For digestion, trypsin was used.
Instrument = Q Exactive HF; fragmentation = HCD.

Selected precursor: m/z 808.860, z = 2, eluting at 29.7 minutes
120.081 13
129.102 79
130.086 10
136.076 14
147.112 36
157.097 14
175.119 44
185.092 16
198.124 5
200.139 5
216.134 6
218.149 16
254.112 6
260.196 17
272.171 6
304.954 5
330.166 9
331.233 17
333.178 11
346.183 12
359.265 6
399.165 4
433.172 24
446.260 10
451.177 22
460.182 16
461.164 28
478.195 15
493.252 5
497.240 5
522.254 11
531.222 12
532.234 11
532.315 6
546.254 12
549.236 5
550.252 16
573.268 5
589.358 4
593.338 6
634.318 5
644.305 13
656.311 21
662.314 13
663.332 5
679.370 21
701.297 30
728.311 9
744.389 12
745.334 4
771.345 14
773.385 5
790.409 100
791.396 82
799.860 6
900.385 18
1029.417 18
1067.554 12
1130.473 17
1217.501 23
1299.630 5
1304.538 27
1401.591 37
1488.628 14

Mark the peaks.
120.081 is immonium F, 136.076 is immonium Y, 175.119 is y1, 198.124 is b2-H2O, 216.134 is b2, 346.183 is y3, 493.252 is y4, 656.311 is y5, 701.297 is y12++, 771.345 is y6, 799.860 is p-H2O++, 900.385 is y7, 1029.417 is y8, 1130.473 is y9, 1217.501 is y10, 1304.538 is y11, 1401.591 is y12, 1488.628 is y13

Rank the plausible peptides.
KSPSSTEEDYFGNR
Confidence: confident

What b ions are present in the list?
b2.

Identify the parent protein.
4930432K09Rik protein (Prr27, Q3SYJ2), residues 26 to 39.

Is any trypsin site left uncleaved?
After K1; 1 in total.

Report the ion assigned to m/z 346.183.
The signal at m/z 346.183 is annotated y3: the last 3 residues (GNR), charge 1+.